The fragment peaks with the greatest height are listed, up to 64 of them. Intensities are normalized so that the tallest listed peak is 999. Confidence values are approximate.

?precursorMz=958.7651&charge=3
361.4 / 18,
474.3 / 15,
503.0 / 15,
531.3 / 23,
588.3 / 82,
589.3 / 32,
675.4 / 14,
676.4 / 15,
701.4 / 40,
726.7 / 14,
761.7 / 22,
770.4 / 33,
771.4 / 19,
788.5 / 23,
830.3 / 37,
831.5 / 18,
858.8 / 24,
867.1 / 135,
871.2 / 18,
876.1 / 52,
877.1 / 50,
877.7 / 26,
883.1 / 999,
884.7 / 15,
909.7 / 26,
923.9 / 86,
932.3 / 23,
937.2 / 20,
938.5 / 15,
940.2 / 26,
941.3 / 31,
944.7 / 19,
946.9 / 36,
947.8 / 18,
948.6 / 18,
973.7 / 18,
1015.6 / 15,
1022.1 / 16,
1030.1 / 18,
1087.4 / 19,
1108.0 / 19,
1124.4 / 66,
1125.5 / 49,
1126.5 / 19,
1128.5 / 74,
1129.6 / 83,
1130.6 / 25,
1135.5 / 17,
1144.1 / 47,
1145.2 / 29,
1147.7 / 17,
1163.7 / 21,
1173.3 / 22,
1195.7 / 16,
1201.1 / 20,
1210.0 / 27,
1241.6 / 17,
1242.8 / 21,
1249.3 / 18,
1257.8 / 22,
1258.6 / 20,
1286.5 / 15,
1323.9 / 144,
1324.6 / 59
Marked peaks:
531.3: y5
588.3: y6 +G
701.4: y7 +L
830.3: y8 +E
1124.4: y10 +YM
1323.9: y23^2+
883.1: y23^3+
876.1: b15^2+
1144.1: b19^2+
1257.8: b22^2+ +GGL
867.1: b15-H2O^2+
589.3: y6 isotope
831.5: y8 isotope
1125.5: y10 isotope
Candidates, best first: {"EVPMDDNFREAFNNAYMELGGLGER": "firm"}
Elemental formula: C123H184N34O42S2
Calculated monoisotopic mass: 2873.2749 Da
Matched intensity: 58%
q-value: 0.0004
Measured neutral mass: 2873.273 Da
Order taken from the database: E1-V2, P3-A15, Y16-M17, G21-L22, G23-R25

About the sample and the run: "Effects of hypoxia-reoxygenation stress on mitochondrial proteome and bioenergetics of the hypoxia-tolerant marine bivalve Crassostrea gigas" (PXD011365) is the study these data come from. The material is from Magallana gigas. The sample: material: gill mitochondria; extract: phosphoprotein-enriched mitochondrial proteins. Digested with trypsin. The spectra were recorded with CID fragmentation. Expect fragment mass errors of up to 0.5 m/z.